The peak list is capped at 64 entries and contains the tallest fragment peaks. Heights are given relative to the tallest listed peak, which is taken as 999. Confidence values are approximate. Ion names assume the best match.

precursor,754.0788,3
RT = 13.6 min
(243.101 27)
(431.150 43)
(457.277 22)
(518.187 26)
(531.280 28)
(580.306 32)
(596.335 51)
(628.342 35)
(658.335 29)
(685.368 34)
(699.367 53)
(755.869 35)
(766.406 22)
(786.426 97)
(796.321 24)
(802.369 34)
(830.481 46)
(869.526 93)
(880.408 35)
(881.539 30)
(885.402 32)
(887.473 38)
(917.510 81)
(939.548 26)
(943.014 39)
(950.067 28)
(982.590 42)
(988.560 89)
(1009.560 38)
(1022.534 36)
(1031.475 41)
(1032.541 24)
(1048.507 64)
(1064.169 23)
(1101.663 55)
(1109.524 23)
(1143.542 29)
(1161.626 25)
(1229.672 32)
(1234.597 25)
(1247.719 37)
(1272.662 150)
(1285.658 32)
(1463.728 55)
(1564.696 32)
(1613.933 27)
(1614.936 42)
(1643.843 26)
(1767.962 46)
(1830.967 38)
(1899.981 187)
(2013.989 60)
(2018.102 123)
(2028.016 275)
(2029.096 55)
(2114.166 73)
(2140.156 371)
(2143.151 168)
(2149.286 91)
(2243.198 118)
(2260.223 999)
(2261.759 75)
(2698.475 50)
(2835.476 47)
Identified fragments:
988.560	y9
1101.663	y10 +I
1614.936	y16
2018.102	y20
1009.560	y20++
243.101	b2 +[+42.0106]-AE
431.150	b4 +MG
518.187	b5 +S
802.369	b8 +KGV
1031.475	b11 +TAG
1272.662	b13 +KI
1643.843	b17
1899.981	b19 +QK
885.402	b9-H2O
2260.223	prec
Leading candidate: [+42.0106]-AEMGSKGVTAGKIASNVQKKLT (high, 90%)
Monoisotopic mass: 2259.2257 Da
Error: -4.9 ppm
Intensity explained: 40%
Bonds covered: 10 of 21
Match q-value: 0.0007
Source protein: Myc box-dependent-interacting protein 1 (Bin1, O08539)
Residues: 2-23
Observed mass: 2259.215 Da
Residues whose order the peaks leave open: A1-E2, M3-G4, G7-V8, T9-G11, A14-V17, Q18-K19, K20-T22

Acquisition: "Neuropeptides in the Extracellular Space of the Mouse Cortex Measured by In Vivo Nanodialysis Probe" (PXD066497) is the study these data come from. The sample under study is from Mus musculus. No protease step here; the peptides were measured undigested. The data come from timsTOF Pro.